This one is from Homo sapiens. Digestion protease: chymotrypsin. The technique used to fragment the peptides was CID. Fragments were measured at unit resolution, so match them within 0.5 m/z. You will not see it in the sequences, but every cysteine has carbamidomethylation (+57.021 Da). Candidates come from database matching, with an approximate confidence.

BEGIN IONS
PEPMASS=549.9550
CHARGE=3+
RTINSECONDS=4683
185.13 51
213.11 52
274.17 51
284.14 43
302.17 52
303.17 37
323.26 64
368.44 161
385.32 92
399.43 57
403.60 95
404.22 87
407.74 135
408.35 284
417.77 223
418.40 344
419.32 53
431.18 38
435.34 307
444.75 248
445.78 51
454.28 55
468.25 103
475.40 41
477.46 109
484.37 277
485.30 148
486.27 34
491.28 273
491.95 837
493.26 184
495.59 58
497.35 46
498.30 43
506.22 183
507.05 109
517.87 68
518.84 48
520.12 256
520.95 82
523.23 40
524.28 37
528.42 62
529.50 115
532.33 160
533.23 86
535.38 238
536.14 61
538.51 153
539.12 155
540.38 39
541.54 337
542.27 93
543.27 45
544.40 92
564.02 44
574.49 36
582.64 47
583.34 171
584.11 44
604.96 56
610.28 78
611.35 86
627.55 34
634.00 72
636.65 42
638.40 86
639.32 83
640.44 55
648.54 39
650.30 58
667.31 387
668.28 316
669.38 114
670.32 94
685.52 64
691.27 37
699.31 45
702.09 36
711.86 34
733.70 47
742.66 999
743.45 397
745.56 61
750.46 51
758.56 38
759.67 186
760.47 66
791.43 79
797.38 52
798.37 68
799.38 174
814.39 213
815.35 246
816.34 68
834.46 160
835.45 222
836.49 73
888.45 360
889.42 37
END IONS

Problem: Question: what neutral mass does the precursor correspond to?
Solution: The value is 1646.843 Da, the product of (m/z − 1.00728) and 3.

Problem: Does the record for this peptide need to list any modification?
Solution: Modifications to report: none.

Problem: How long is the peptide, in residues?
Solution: A total of 15 residues.

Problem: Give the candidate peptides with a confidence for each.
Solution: DRLVPGPVFGSKDNF [99%]

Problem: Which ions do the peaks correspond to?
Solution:
368.44	b(7)++
385.32	b(3)
407.74	y(7)++
417.77	b(8)++
484.37	b(4)
491.28	b(9)++
520.12	b(10)++
523.23	y(4)
610.28	y(5)
638.40	b(6)
667.31	y(6)
814.39	y(7)
834.46	b(8)

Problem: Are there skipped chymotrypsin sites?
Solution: Yes, 2: after L3 and F9.